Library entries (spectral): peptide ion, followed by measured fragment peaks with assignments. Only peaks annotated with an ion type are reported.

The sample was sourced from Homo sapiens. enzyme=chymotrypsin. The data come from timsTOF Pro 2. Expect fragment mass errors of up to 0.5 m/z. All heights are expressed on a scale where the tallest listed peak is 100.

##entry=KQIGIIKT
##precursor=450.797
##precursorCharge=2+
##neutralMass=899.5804
- (540.37 m/z, 100) b5
- (653.45 m/z, 91) b6
- (644.45 m/z, 44) y6
- (772.50 m/z, 35) y7
- (625.46 m/z, 28) a6
- (654.46 m/z, 27) b6 M+1
- (512.38 m/z, 22) a5
- (523.35 m/z, 21) b5-NH3
- (441.82 m/z, 21) parent-H2O(2+)
- (248.19 m/z, 20) y2
- (645.46 m/z, 20) y6 M+1
- (531.37 m/z, 19) y5
- (240.17 m/z, 16) b2-NH3
- (541.38 m/z, 16) b5 M+1
- (755.48 m/z, 16) y7-NH3
- (636.43 m/z, 15) b6-NH3
- (370.27 m/z, 13) b3
- (781.54 m/z, 11) b7
- (773.51 m/z, 11) y7 M+1
- (427.29 m/z, 9) b4
- (635.45 m/z, 8) b6-H2O
- (522.37 m/z, 7) b5-H2O
- (343.26 m/z, 6) y3-H2O
- (352.27 m/z, 6) b3-H2O
- (410.27 m/z, 6) b4-NH3
- (637.45 m/z, 6) b6-NH3 M+1
- (754.50 m/z, 5) y7-H2O
$$$$
Probability: 0.99